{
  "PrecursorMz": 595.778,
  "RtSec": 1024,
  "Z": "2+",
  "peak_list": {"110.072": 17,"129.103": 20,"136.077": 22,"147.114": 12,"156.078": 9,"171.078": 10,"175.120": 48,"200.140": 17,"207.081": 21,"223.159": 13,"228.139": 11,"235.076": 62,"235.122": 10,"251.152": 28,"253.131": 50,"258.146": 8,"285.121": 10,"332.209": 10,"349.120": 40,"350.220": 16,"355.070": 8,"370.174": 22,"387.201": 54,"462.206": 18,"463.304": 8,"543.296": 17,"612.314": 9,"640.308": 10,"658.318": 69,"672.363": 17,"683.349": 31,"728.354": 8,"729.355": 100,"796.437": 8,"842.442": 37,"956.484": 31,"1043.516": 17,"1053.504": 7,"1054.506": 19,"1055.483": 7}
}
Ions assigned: 729.36 y7, 658.32 y6, 235.08 b2, 387.20 y3, 175.12 y1, 349.12 b3, 842.44 y8, 956.48 y9, 370.17 y3-17, 207.08 a2, 462.21 b4, 1043.52 y10, 543.30 y5, 171.08 b2-64, 285.12 b3-64, 640.31 y6-18
Possible identities:
* M[+15.9949]SNLAS[+27.9949]GVPDR	0.90
Calculated mass: 1189.5397 Da; Matched intensity: 61%

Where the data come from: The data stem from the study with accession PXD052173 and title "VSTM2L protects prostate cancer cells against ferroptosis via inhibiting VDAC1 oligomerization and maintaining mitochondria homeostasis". The sample is from Homo sapiens. The protein sample was treated with trypsin for digestion. Precursors were fragmented using HCD; instrument: Q Exactive HF.